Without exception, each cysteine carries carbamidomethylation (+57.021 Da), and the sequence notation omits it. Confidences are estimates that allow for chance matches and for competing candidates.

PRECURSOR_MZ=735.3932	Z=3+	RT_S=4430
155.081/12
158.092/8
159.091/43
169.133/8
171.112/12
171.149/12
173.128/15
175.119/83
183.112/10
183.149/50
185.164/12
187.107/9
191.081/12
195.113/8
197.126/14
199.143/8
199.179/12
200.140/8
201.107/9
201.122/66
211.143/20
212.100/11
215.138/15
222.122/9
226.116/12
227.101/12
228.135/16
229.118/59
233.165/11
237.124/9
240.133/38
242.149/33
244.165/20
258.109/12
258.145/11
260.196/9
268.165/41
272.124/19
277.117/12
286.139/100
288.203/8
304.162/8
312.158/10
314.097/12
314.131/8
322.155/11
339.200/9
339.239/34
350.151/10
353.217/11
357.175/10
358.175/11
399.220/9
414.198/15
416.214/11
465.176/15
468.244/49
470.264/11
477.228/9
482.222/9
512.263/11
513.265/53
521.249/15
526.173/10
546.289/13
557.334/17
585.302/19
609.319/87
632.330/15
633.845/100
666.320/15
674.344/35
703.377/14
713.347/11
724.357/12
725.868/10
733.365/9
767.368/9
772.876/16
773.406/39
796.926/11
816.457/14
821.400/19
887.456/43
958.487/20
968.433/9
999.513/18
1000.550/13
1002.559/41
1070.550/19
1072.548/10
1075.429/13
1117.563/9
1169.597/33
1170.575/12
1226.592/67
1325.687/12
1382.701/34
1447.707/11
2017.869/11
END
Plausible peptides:
1. GDIQVVPIGVGPNANVQELER | 99%
PTMs: none | Chemical formula: C95H158N28O32 | Calculated mass: 2203.1597 Da | Mass error: -0.9 ppm | Matched intensity: 33% | Backbone bonds with an ion: 16 of 20 | Species: Homo sapiens
Ion assignments: y1 = 175.119 | y2 = 304.162 | y4 = 546.289 | y5 = 674.344 | y6 = 773.406 | y7 = 887.456 | y8 = 958.487 | y9 = 1072.548 | y10 = 1169.597 | y10++ = 585.302 | y11 = 1226.592 | y12 = 1325.687 | y13 = 1382.701 | y15++ = 796.926 | b3 = 286.139 | b4 = 414.198 | b5 = 513.265 | y1-NH3 = 158.092 | a3 = 258.145 | PIG internal = 268.165 | DIQ internal = 357.175 | VQEL internal = 470.264

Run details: Derived from Homo sapiens. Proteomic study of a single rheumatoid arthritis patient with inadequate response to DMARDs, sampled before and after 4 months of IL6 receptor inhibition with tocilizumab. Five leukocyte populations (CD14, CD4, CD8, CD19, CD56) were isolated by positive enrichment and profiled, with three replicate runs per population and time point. The sample: clinical group: rheumatoid arthritis; material: CD4+ T cells; treatment: tocilizumab; time: 4 months; method: LC-MS/MS Q Exactive. Peptides were fragmented with HCD.